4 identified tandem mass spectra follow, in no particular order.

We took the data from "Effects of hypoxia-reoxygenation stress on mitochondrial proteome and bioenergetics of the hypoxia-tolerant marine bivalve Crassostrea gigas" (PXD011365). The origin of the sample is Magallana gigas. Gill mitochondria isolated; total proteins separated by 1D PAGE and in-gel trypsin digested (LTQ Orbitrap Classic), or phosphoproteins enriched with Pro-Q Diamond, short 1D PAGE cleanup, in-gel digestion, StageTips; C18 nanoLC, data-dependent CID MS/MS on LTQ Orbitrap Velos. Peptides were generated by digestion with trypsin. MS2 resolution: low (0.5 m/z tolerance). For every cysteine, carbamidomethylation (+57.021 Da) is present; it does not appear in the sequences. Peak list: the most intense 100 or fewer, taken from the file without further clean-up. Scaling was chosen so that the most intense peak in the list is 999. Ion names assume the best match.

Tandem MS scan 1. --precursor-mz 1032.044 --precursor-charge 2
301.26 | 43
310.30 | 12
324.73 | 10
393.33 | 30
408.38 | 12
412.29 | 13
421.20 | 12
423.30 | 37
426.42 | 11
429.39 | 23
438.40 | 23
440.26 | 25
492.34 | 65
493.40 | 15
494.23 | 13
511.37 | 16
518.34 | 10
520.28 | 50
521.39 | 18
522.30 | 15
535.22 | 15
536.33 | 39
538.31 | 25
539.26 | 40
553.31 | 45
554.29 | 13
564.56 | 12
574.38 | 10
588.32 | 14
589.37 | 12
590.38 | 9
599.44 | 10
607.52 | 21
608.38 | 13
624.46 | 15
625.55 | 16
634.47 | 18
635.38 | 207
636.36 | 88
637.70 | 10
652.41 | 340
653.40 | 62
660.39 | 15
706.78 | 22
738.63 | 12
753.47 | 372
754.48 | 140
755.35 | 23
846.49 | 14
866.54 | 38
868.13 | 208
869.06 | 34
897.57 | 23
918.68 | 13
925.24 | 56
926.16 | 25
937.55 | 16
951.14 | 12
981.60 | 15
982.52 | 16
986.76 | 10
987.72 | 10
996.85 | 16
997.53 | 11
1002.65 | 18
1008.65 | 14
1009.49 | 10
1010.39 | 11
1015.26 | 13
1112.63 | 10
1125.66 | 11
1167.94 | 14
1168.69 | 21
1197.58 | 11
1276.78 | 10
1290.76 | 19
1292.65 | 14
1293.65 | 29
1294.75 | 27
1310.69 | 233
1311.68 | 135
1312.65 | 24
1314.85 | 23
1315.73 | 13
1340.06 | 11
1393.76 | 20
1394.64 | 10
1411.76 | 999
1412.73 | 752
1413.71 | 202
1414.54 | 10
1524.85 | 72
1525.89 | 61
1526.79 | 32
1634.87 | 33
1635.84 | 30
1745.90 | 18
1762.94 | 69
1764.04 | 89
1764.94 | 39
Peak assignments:
429.39: y4
539.26: b5
635.38: b6-NH3
636.36: b6-NH3 isotope
652.41: b6
653.40: b6 isotope
753.47: y8
754.48: y8 isotope
866.54: y9
868.13: y17++
925.24: y18++
1293.65: b12-NH3
1294.75: b12-NH3 isotope
1310.69: b12
1311.68: b12 isotope
1314.85: y13
1315.73: y13 isotope
1411.76: y14
1412.73: y14 isotope
1524.85: y15
1525.89: y15 isotope
1634.87: b16
1635.84: b16 isotope
1762.94: b17
1764.04: b17 isotope
Call: VDNPLLPFEGDIPGGLQPGK (99%)
Chemical formula: C94H147N23O29; Share of listed intensity explained: 73%

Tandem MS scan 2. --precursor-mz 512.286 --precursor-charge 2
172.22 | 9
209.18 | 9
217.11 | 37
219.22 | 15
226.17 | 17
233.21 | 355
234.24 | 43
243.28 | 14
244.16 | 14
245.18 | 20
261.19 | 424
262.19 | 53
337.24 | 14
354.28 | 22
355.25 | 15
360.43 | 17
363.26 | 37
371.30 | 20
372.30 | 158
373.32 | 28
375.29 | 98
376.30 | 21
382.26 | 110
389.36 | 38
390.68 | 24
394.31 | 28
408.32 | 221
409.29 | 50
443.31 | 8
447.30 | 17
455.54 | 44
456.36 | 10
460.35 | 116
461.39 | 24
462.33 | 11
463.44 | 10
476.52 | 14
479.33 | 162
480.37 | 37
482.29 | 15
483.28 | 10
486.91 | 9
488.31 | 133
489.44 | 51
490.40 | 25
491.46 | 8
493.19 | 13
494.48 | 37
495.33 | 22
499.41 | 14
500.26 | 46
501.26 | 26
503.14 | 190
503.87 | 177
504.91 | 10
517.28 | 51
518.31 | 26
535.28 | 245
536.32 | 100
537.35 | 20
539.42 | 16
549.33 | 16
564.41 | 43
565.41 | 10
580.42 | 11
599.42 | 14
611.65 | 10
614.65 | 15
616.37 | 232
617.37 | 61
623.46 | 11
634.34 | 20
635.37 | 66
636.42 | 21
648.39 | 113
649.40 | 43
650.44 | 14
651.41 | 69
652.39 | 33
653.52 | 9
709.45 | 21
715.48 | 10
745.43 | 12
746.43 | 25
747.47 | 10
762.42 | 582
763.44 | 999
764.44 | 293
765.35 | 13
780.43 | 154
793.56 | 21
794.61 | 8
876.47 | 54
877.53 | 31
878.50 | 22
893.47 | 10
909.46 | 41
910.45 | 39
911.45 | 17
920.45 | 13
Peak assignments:
233.21: a2
261.19: y2 or b2
371.30: y3-H2O
372.30: y3-NH3
373.32: y3-NH3 isotope
382.26: y7++
389.36: y3
408.32: b3
409.29: b3 isotope
460.35: y4
461.39: y4 isotope
479.33: a4
500.26: y5-NH3
503.14: parent-H2O++
517.28: y5
564.41: b5
565.41: b5 isotope
616.37: y6
635.37: b6
636.42: b6 isotope
763.44: y7
764.44: y7 isotope
877.53: b8
878.50: b8 isotope
Call: LFFVGAQNK (99%)
Chemical formula: C49H74N12O12; Share of listed intensity explained: 55%

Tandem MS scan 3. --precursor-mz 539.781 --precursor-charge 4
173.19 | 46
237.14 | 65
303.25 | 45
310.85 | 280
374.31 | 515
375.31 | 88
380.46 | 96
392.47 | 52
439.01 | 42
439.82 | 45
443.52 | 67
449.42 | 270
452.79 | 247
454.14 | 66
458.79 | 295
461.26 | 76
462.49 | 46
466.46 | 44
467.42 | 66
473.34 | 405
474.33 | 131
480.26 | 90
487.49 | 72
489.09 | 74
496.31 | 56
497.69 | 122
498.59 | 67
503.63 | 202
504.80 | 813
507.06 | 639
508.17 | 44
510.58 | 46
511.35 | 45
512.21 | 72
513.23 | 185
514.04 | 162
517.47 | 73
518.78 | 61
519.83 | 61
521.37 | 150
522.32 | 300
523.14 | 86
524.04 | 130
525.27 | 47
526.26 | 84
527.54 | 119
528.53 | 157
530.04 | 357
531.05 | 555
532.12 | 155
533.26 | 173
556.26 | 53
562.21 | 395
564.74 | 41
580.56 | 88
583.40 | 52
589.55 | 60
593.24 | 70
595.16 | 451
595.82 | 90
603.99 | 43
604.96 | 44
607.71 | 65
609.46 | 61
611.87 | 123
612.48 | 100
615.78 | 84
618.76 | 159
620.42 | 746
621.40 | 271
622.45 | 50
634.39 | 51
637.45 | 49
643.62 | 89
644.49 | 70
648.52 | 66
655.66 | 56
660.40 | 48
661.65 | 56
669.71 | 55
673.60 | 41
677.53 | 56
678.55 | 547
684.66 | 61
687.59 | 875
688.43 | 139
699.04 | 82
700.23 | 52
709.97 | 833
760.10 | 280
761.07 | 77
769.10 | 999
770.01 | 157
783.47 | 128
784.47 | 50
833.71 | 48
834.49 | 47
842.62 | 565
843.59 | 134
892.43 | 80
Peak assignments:
303.25: y2
310.85: y5++
374.31: y3
375.31: y3 isotope
458.79: b13+++
473.34: y4
474.33: y4 isotope
480.26: b9++
513.23: b14+++
530.04: b10++
562.21: b15+++
595.16: b16+++ or b6
620.42: y5
621.40: y5 isotope
678.55: b13-H2O++
687.59: b13++
760.10: b14-H2O++
769.10: b14++
783.47: y6
784.47: y6 isotope
842.62: b15++
Call: GVTLSHHNIVNNSYFVAQR (99%)
Chemical formula: C95H146N30O28; Share of listed intensity explained: 45%

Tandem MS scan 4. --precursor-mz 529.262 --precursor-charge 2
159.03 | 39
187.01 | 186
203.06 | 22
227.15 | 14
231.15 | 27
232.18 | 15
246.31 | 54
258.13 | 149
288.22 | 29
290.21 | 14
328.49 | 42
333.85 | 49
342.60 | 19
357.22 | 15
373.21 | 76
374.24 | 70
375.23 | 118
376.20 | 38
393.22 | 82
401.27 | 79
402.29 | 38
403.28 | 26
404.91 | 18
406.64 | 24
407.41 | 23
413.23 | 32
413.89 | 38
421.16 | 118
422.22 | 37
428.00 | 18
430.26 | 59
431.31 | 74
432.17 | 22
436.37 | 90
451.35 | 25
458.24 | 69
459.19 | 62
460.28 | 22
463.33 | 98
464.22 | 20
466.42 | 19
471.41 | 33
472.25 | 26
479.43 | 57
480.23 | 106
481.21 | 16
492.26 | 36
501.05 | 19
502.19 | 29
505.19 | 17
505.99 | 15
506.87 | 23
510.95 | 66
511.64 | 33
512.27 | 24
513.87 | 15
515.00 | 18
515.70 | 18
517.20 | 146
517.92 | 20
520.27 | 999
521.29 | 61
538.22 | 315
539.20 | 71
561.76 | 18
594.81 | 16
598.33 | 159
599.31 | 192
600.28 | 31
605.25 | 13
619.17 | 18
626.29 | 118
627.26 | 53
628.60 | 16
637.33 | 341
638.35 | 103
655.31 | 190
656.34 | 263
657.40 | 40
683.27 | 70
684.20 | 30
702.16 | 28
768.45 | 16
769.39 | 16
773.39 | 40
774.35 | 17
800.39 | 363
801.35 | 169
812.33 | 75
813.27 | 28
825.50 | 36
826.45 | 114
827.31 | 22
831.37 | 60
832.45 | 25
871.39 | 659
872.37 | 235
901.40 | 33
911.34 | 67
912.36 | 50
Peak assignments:
159.03: a2
187.01: b2
258.13: b3
375.23: y3
376.20: y3 isotope
421.16: b4
422.22: b4 isotope
436.37: y7++
502.19: b5-H2O
538.22: y4
539.20: y4 isotope
637.33: y5
638.35: y5 isotope
655.31: a6
683.27: b6
684.20: b6 isotope
800.39: y6
801.35: y6 isotope
812.33: b7
813.27: b7 isotope
871.39: y7
872.37: y7 isotope
911.34: b8
912.36: b8 isotope
Call: GEAYVYEVK (99%)
Chemical formula: C49H72N10O16; Share of listed intensity explained: 45%